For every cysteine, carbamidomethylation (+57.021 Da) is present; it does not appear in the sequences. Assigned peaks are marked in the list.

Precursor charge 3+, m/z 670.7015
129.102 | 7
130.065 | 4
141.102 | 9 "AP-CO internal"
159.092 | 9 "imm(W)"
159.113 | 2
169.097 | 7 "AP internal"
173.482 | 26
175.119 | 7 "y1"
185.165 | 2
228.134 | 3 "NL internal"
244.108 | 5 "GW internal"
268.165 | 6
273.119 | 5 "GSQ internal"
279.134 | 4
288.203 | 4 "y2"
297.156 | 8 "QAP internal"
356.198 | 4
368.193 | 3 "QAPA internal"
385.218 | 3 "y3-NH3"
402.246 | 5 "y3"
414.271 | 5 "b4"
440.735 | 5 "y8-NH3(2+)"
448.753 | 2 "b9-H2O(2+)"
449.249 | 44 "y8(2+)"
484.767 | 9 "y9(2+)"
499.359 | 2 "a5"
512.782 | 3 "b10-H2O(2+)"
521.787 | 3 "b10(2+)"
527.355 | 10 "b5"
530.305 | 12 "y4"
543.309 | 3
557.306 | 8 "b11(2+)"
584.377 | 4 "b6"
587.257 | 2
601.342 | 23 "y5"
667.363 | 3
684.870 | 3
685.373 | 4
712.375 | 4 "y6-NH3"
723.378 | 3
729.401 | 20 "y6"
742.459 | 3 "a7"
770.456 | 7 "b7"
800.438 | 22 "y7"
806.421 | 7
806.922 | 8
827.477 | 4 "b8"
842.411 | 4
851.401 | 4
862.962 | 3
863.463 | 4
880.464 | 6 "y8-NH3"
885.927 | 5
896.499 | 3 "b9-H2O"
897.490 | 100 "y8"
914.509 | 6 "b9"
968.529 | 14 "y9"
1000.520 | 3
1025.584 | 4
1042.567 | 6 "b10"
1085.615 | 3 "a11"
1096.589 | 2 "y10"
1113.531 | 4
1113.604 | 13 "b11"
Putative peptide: KVSVIGWGSQAPAQAQNLR, secure
Mods: none | Chemical formula: C88H144N28O26 | Explained intensity: 78% | Cleavages seen: 15 of 18 | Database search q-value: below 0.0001 | Protein: Acetohydroxy-acid reductoisomerase (CHLRE_10g434750v5, A8IAT4) | Residues: 83-101 | Protein's organism: Chlamydomonas reinhardtii | Residues the ladder does not order: K1-V4

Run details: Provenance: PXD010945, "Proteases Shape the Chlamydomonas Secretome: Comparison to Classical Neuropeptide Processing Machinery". The sample was prepared from Chlamydomonas reinhardtii. Sample details: material: soluble secretome of mating gametes; extract: SDS-PAGE gel slice, tryptic digest. Peptides were generated by digestion with trypsin. How were the spectra acquired? On Orbitrap Fusion, using HCD.